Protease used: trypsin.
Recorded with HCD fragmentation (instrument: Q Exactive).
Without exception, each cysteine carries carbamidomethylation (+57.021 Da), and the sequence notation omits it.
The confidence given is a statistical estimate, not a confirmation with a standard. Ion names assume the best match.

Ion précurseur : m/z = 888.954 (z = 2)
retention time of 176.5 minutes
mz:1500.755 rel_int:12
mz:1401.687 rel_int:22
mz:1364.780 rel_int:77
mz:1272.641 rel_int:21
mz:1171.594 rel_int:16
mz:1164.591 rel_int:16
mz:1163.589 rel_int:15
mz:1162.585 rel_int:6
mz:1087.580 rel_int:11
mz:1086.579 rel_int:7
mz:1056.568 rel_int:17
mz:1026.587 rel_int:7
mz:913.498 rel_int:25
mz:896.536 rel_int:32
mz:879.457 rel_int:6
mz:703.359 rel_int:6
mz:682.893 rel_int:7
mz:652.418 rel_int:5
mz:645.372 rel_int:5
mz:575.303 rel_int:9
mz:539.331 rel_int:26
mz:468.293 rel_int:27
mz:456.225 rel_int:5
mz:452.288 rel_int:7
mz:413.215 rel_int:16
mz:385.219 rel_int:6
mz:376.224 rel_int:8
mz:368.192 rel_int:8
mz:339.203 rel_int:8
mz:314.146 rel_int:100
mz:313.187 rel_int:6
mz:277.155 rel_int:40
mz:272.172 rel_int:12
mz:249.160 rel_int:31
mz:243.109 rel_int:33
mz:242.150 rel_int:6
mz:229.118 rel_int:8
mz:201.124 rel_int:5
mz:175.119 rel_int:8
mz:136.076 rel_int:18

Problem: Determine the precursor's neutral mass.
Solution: It comes to 1775.893 Da, via (m/z − 1.00728) × 2.

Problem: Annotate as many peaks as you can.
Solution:
| m/z | ion |
|---|---|
| 175.119 | y1 +R |
| 272.172 | y2 +P |
| 468.293 | y4 +PV |
| 539.331 | y5 +A |
| 652.418 | y6 +L |
| 896.536 | y8 +PF |
| 1056.568 | y9 +C |
| 1171.594 | y10 +D |
| 1272.641 | y11 +T |
| 1401.687 | y12 +E |
| 1500.755 | y13 +V |
| 277.155 | b2 +YL |
| 376.224 | b3 +V |
| 249.160 | a2 |
| 201.124 | VE-CO internal |
| 229.118 | VE internal |
| 136.076 | immonium Y |

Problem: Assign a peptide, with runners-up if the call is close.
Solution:
1. YLVETDCPFLAPVPR, probability 99%

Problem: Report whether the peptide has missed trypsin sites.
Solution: Missed sites: 0.

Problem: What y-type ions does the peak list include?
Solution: y1, y2, y4, y5, y6, y8, y9, y10, y11, y12 and y13.

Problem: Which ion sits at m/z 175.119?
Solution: That peak, m/z 175.119, is y1: the last residue (R), charge 1+.